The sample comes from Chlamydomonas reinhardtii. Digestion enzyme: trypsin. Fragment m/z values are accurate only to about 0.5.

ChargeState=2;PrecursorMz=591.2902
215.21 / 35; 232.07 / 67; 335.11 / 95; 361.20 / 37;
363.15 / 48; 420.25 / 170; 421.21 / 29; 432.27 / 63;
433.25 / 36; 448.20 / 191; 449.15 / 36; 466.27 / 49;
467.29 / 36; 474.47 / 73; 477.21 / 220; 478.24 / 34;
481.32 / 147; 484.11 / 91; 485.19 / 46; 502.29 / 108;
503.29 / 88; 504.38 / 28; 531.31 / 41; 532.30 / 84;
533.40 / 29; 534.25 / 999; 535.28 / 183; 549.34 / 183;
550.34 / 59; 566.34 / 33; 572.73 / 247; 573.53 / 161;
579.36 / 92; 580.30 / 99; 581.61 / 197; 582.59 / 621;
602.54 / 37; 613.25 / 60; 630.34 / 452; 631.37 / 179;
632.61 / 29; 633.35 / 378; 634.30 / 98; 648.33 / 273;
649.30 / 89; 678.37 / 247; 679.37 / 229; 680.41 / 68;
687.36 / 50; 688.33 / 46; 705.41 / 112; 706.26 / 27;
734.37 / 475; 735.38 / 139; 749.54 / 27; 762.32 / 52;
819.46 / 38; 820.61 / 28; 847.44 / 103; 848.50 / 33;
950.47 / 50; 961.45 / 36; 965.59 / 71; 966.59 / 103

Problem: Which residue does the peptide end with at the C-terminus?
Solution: That is arginine (R).

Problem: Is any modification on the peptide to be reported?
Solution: No, none.

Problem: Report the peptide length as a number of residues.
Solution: Its length is 12 residues.

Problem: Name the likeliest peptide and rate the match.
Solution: GYNLTVGGGMGR - 99%

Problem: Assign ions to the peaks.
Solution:
- 534.25: y6
- 582.59: prec-H2O 2+
- 734.37: y8
- 630.34: b6-H2O
- 633.35: y7
- 648.33: b6
- 477.21: y5
- 448.20: b4
- 535.28: y6 13C
- 549.34: b5
- 631.37: b6-H2O 13C
- 420.25: y4
- 481.32: y10 2+
- 735.38: y8 13C
- 705.41: b7
- 847.44: y9
- 634.30: y7 13C
- 335.11: b3
- 649.30: b6 13C
- 532.30: b5-NH3
- 232.07: y2
- 550.34: b5 13C
- 762.32: b8
- 950.47: b10
- 687.36: b7-H2O
- 363.15: y3
- 531.31: b5-H2O
- 819.46: b9
- 449.15: b4 13C
- 961.45: y10
- 215.21: y2-NH3
- 478.24: y5 13C
- 848.50: y9 13C
- 421.21: y4 13C
- 533.40: b5-NH3 13C
- 706.26: b7 13C

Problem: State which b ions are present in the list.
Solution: b3, b4, b5, b6, b7, b8, b9 and b10.